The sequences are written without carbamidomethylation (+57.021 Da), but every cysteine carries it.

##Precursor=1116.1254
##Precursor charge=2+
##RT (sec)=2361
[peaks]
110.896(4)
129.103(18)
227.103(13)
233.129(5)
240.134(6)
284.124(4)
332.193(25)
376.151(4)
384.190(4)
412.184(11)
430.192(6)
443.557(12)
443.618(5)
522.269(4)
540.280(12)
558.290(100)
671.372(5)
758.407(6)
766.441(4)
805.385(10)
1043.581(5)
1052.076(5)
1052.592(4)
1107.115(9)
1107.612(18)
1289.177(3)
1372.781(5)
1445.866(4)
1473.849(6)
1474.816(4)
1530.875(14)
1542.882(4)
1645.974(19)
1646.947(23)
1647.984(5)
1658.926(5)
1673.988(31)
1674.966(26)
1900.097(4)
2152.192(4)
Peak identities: 332.193: y3 | 558.290: y5 | 671.372: y6 | 1372.781: y12 | 1530.875: y14 | 758.407: b8 | 1473.849: b14 | 1673.988: b16 | 129.103: y1-H2O | 540.280: y5-H2O | 1542.882: b15-H2O | 1645.974: a16 | 1107.115: precursor-H2O 2+ | 1107.612: precursor-NH3 2+ | 227.103: internal-PE | 284.124: internal-PEG | 412.184: internal-PEGQ
Match: LATASEKGTVIRVFSIPEGQK - 90%
Chemical formula: C99H167N27O31 | Calculated monoisotopic mass: 2230.2321 Da | Error: +1.8 ppm | Share of listed intensity explained: 66% | Bonds covered: 7 of 20 | Species: Homo sapiens | Measured neutral mass: 2230.236 Da | Order taken from the database: L1-K7, V10-F14, P17-E18, G19-K21

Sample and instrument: The sample derives from Homo sapiens. Digestion of the proteins employed trypsin. Ions fragmented via HCD.